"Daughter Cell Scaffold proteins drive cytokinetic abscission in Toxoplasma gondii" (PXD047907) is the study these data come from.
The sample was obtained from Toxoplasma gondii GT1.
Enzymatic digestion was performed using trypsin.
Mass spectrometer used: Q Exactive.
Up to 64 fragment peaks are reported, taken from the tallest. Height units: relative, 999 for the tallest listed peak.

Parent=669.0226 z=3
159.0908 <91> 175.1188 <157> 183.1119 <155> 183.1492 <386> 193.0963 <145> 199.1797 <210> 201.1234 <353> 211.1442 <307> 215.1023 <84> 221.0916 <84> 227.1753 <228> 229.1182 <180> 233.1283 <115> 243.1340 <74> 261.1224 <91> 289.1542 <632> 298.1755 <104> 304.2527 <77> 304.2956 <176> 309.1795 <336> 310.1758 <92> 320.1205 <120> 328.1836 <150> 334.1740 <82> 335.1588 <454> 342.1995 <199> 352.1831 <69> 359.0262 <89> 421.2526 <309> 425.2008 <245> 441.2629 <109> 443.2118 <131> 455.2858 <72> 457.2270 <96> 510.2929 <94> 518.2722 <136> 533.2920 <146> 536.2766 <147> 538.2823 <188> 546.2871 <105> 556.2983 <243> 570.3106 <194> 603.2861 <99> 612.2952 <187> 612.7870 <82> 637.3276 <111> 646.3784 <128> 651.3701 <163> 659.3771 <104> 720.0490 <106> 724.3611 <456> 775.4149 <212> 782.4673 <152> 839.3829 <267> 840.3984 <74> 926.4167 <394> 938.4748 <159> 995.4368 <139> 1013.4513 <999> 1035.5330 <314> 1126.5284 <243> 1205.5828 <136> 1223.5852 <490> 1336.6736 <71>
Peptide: EVVDLLLPLSSDSTDFVR
How sure: near certain, 99%
Lower-ranked matches: -
Theoretical neutral mass: 2004.0415 Da; Error: +2.2 ppm; Explained intensity: 62%; Cleavages seen: 15 of 17; Species: Toxoplasma gondii; Precursor neutral mass: 2004.046 Da; Order not fixed by the main ion series: E1-V2, F16-V17
Matched peaks: 175.1188 y1, 183.1492 LP-CO internal, 199.1797 LL-CO internal, 201.1234 a2, 211.1442 LP internal, 215.1023 VD internal, 227.1753 LL internal, 229.1182 b2, 298.1755 PLS internal, 310.1758 b3-H2O, 328.1836 b3, 342.1995 DLL internal, 421.2526 y3, 425.2008 b4-H2O, 443.2118 b4, 455.2858 DLLL internal, 518.2722 y4-H2O, 536.2766 y4, 538.2823 b5-H2O, 556.2983 b5, 603.2861 y11-H2O²⁺, 612.2952 y11²⁺, 637.3276 y5, 651.3701 b6-H2O, 724.3611 y6, 782.4673 b7, 839.3829 y7, 926.4167 y8, 995.4368 y9-H2O, 1013.4513 y9, 1126.5284 y10, 1205.5828 y11-H2O, 1223.5852 y11, 1336.6736 y12